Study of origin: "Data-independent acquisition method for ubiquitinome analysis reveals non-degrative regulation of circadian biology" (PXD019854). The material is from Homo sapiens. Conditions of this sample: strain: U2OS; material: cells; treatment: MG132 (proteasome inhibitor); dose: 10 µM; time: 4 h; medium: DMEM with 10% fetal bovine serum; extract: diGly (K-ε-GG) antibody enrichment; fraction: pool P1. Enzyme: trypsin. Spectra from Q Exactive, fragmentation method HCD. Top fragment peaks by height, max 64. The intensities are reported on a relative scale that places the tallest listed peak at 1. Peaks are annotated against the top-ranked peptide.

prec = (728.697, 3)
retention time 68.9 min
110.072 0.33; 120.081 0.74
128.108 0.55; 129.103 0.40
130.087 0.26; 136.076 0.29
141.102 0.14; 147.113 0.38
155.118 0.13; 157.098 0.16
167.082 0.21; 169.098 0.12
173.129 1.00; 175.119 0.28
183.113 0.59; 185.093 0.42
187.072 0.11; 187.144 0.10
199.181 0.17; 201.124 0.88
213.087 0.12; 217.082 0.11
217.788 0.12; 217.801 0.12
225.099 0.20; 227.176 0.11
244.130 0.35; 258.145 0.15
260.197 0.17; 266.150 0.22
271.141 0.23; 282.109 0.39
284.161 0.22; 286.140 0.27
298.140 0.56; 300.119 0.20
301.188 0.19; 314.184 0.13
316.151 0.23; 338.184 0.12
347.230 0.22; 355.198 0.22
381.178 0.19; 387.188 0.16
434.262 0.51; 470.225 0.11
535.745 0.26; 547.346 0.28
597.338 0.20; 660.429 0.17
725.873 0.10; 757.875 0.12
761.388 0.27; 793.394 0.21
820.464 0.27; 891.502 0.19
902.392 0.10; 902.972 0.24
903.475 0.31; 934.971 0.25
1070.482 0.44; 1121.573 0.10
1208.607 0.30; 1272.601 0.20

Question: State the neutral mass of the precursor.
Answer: Neutral mass = 3 × (m/z − 1.00728) = 2183.069 Da.

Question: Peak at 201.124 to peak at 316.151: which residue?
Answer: The observed gap, 115.027, agrees with the residue mass of aspartate (D), 115.027.

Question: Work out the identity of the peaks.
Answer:
129.10 y1-H2O
130.09 y1-NH3
147.11 y1
173.13 a2
183.11 b2-H2O
201.12 b2
258.15 int. SVA
260.20 y2
266.15 int. PSV-H2O
282.11 int. DPS-H2O
284.16 int. PSV
298.14 b3-H2O
300.12 int. DPS
316.15 b3
347.23 y3
355.20 int. PSVA
434.26 y4
547.35 y5
597.34 int. PSVAK(gg)
660.43 y6
725.87 y12-CH4SO^2
757.88 y12^2
793.39 y13^2
820.46 y7
891.50 y8
902.97 y16-CH4SO^2
903.48 y16-CH4SO^2 iso1
934.97 y16^2
1121.57 y10-CH4SO
1208.61 y11-CH4SO
1272.60 y11

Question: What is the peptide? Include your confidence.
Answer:
1. VTDPSVAK(gg)SM(ox)M(ox)AC(cam)LLSSLK, almost certain

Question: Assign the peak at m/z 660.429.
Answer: The peak at m/z 660.429 belongs to y6, i.e. the last 6 residues (LLSSLK), charge 1+.

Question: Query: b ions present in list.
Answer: b2 and b3.

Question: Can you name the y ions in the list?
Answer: y1, y2, y3, y4, y5, y6, y7, y8, y11, y12, y13 and y16.

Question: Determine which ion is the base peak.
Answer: The ion a2 gives the peak at m/z 173.129; it corresponds to the first 2 residues (VT), charge 1+, minus CO.